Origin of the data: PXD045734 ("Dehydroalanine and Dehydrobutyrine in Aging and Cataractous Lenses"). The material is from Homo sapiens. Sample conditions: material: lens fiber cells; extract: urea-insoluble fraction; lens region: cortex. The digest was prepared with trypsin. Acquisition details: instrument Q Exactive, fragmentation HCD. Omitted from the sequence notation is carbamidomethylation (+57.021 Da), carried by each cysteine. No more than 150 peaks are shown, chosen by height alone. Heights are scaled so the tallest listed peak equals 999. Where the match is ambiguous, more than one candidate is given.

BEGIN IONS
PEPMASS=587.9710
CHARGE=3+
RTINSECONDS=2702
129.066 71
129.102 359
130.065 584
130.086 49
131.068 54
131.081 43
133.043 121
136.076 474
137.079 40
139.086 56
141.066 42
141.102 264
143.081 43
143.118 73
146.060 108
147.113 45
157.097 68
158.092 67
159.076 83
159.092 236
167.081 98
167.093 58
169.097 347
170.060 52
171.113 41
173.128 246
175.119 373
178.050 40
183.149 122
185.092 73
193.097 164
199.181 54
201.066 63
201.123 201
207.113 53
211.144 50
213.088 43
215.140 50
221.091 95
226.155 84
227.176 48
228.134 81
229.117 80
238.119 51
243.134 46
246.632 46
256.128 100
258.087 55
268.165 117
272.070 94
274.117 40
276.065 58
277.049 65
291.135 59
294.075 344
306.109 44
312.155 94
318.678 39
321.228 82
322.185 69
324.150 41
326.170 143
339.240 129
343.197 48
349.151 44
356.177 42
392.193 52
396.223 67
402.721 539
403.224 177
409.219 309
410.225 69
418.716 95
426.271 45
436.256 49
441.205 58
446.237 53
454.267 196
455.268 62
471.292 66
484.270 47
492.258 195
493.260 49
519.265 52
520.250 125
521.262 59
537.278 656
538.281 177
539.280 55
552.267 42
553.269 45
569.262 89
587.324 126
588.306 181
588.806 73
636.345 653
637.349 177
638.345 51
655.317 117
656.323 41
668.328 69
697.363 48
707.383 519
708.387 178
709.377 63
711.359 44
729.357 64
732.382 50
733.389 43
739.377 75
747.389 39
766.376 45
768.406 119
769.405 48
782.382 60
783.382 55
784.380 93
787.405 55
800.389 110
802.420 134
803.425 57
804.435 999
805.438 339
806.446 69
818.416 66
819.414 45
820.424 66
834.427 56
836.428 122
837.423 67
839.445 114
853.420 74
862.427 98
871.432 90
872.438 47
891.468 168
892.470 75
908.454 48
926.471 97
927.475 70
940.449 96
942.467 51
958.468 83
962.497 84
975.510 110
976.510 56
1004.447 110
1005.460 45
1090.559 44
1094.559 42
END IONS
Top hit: KPIDW[Dioxidation]GAASPAVQSFR - fairly high
Mods: dioxidation on W5; Precursor error: +3.7 ppm; Bonds covered: 14 of 15; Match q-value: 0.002; Protein: Gamma-crystallin S (CRYGS, P22914); Protein positions: 159-174; Stretches of unproven order: K1-P2
Ions assigned:
| m/z | ion |
|---|---|
| 175.119 | y1 |
| 322.185 | y2 |
| 409.219 | y3 |
| 537.278 | y4 |
| 636.345 | y5 |
| 318.678 | y5^2 |
| 707.383 | y6 |
| 804.435 | y7 |
| 402.721 | y7^2 |
| 891.468 | y8 |
| 446.237 | y8^2 |
| 962.497 | y9 |
| 1090.559 | y11 |
| 226.155 | b2 |
| 339.240 | b3 |
| 454.267 | b4 |
| 729.357 | b6 |
| 800.389 | b7 |
| 871.432 | b8 |
| 958.468 | b9 |
| 158.092 | y1-NH3 |
| 392.193 | y3-NH3 |
| 519.265 | y4-H2O |
| 520.250 | y4-NH3 |
| 787.405 | y7-NH3 |
| 321.228 | b3-H2O |
| 436.256 | b4-H2O |
| 356.177 | b6-H2O^2 |
| 782.382 | b7-H2O |
| 853.420 | b8-H2O |
| 940.449 | b9-H2O |
| 426.271 | a4 |
| 129.066 | internal-GA |
| 131.081 | internal-AS-CO |
| 141.066 | internal-AS-H2O |
| 141.102 | internal-PA-CO |
| 143.081 | internal-AA |
| 143.118 | internal-AV-CO |
| 157.097 | internal-SP-CO |
| 159.076 | internal-AS |
| 167.081 | internal-SP-H2O |
| 169.097 | internal-PA |
| 171.113 | internal-AV |
| 183.149 | internal-PI-CO |
| 185.092 | internal-SP |
| 201.123 | internal-ID-CO |
| 211.144 | internal-PI |
| 228.134 | internal-VQ |
| 229.117 | internal-ID |
| 238.119 | internal-ASP-H2O |
| 256.128 | internal-ASP |
| 268.165 | internal-PAV |
| 326.170 | internal-PID |
| 396.223 | internal-PAVQ |
| 159.092 | imm W |
| 403.224 | y7^2 13C |
| 410.225 | y3 13C |
| 455.268 | b4 13C |
| 538.281 | y4 13C |
| 539.280 | y4 13C2 |
| 637.349 | y5 13C |
| 708.387 | y6 13C |
| 783.382 | b7-H2O 13C |
| 805.438 | y7 13C |
| 806.446 | y7 13C2 |
| 872.438 | b8 13C |
| 892.470 | y8 13C |